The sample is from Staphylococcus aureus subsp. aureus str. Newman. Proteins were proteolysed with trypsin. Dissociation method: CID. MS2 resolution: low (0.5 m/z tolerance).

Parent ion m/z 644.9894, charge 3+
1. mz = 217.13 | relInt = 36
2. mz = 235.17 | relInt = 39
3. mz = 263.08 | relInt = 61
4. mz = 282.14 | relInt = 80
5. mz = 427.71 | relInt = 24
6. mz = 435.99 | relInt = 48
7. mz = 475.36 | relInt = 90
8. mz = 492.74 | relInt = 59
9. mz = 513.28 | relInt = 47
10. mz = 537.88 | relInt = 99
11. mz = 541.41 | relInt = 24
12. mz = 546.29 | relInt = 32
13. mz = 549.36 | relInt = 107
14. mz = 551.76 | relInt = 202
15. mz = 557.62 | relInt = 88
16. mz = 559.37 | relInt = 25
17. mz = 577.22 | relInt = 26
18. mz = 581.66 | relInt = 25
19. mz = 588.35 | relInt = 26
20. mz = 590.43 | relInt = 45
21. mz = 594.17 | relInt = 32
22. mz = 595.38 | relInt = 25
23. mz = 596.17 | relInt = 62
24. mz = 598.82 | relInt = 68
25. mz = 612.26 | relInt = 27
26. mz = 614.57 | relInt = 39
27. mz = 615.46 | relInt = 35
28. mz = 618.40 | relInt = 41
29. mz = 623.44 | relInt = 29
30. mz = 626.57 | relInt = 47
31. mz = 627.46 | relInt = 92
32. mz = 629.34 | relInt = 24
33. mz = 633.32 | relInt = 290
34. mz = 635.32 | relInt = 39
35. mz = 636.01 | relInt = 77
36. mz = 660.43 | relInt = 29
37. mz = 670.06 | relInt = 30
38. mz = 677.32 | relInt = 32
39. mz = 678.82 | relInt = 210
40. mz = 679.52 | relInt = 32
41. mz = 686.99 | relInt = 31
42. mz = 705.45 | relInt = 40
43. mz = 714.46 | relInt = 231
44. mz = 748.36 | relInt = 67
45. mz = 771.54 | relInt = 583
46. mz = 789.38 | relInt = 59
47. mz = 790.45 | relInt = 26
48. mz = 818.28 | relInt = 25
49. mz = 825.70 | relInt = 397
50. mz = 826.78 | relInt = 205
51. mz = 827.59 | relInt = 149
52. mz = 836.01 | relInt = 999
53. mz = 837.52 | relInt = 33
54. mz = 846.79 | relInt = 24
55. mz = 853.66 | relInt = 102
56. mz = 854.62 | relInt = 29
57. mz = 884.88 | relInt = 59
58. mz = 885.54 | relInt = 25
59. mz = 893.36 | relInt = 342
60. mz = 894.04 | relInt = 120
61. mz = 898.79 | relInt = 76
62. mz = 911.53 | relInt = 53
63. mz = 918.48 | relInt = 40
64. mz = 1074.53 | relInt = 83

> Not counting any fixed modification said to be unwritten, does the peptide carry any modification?
Yes, report carbamidomethylation on C6, a heavy SILAC label on R10, a heavy SILAC label on K13 and a heavy SILAC label on R16.

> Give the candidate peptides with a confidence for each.
FDENAC[Carbamidomethyl]VIIR[Label:13C(6)15N(4)]DDK[Label:13C(6)15N(2)]GPR[Label:13C(6)15N(4)]
Certainty: almost certain

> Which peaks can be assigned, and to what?
836.01: y14++, 771.54: y13++, 893.36: y15++, 714.46: y12++, 678.82: y11++, 551.76: y14-H2O+++ or b14+++, 549.36: y9++, 475.36: y4 or b8++, 557.62: y14+++, 282.14: y2, 598.82: y10++, 263.08: b2, 492.74: y8++, 235.17: a2, 577.22: b5

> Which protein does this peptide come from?
Large ribosomal subunit protein uL14 (rplN, A6QJ82), residues 79 to 94.

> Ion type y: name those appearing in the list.
y2, y8, y9, y10, y11, y12, y13, y14 and y15.

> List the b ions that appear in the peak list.
b2 and b5.

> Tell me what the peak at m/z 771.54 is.
Identity of m/z 771.54: y13++ - the last 13 residues (NACVIIRDDKGPR), charge 2+.